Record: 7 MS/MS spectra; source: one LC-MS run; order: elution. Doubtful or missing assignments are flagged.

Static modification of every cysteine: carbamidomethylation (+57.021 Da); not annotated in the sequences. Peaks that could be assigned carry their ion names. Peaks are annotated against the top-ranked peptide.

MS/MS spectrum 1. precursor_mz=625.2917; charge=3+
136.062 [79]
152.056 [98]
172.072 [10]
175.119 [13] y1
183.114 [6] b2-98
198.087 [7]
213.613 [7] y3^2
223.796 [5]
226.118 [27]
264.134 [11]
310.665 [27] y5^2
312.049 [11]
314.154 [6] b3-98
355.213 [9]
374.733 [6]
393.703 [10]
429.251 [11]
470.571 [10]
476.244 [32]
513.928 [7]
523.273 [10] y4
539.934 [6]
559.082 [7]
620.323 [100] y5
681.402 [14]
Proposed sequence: LS[+79.9663]MPQSAAVSTTPPHNR
Probability correct: 0.30
Lower-ranked matches: LSMPQSAAVS[+79.9663]TTPPHNR (0.25); LSMPQSAAVSTT[+79.9663]PPHNR (0.15); LSMPQSAAVST[+79.9663]TPPHNR (0.10)

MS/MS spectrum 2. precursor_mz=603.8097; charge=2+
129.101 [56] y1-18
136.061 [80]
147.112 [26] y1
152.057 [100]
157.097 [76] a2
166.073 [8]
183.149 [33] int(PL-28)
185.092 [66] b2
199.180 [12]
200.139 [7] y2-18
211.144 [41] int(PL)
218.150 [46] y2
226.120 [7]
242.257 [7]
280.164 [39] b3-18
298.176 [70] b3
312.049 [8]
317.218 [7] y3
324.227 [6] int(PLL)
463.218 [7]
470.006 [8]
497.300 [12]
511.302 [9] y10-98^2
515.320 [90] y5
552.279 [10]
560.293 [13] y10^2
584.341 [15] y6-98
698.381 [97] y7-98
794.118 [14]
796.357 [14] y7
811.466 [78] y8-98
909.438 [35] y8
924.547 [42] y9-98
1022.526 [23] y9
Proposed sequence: SPLLNS[+79.9663]PTVAK
Probability correct: 0.98
Residues the ladder does not order: N5-S6, P7-T8

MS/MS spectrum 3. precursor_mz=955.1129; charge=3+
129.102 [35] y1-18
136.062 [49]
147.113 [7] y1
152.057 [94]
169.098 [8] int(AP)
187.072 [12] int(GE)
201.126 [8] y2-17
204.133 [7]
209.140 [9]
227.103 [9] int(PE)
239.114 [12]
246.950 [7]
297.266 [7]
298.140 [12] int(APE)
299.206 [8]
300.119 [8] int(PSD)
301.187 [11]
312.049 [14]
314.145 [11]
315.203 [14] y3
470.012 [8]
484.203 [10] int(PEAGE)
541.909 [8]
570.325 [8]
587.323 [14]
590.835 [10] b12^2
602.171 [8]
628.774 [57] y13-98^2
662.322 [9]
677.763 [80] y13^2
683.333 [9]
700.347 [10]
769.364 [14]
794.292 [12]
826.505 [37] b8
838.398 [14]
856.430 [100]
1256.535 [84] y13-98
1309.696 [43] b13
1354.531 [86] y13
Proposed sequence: KTLPLTTAPEAGEVTPSDSGGQEDS[+79.9663]PAK
Probability correct: 0.55

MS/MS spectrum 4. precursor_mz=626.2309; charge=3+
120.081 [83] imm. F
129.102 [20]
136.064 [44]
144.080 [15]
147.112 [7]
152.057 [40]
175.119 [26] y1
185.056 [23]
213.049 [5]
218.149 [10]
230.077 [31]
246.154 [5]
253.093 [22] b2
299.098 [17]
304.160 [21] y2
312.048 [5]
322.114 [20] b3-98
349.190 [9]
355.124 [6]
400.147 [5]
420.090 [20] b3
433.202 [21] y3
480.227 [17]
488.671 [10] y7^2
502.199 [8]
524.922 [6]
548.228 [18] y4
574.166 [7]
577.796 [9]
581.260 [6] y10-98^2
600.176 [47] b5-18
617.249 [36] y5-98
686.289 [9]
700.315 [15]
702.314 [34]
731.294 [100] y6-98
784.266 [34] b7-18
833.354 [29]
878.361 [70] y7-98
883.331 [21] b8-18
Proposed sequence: DHS[+79.9663]PTPSVFNS[+79.9663]DEER
Probability correct: 0.98
Residues the ladder does not order: D1-H2, P4-V8, F9-S11

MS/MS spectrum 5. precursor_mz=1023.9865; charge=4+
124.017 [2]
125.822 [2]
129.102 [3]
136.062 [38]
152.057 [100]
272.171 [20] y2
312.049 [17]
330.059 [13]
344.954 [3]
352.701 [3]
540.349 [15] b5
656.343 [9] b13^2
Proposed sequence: KLNLAPAATTSNEPSGNNPPTHLSLDPTNAENTASQS[+79.9663]PR
Probability correct: 0.45
Lower-ranked matches: KLNLAPAATTSNEPSGNNPPTHLSLDPTNAENTAS[+79.9663]QSPR (0.05)

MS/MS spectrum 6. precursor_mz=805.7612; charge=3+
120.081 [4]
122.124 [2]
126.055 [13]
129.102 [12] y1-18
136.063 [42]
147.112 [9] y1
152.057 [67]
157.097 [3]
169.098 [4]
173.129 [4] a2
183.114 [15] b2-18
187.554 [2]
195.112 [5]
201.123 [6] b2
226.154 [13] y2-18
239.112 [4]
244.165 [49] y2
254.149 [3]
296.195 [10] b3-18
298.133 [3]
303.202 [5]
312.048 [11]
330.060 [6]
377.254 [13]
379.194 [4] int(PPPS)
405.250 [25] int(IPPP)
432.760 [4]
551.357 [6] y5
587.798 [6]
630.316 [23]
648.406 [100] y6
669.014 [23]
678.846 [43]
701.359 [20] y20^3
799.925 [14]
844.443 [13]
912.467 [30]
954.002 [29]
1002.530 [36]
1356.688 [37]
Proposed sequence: VTIPPPSSSVAISNHVT[+79.9663]PPPIPK
Probability correct: 0.75
Lower-ranked matches: VTIPPPSSSVAIS[+79.9663]NHVTPPPIPK (0.10)

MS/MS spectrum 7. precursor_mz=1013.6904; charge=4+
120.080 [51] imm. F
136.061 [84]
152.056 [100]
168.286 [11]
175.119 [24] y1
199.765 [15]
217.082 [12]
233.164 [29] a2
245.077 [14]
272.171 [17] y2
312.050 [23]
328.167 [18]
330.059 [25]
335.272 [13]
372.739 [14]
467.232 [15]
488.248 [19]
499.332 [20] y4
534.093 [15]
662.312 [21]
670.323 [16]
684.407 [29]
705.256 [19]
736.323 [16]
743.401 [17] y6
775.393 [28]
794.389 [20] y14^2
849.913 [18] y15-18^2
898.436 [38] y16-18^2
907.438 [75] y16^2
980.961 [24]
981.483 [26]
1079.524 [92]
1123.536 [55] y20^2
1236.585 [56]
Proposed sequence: IFDEVM[+15.9949]GCFSDS[+79.9663]PPQSPTFPEAGHTSLYDEDKVPR
Probability correct: 0.45
Lower-ranked matches: IFDEVM[+15.9949]GCFS[+79.9663]DSPPQSPTFPEAGHTSLYDEDKVPR (0.10)

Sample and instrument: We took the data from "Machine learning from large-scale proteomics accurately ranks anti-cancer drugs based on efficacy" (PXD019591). Taxon: Homo sapiens. Experimental condition: material: cancer cell line. The protein sample was treated with trypsin for digestion. For these measurements the instrument was Q Exactive Plus.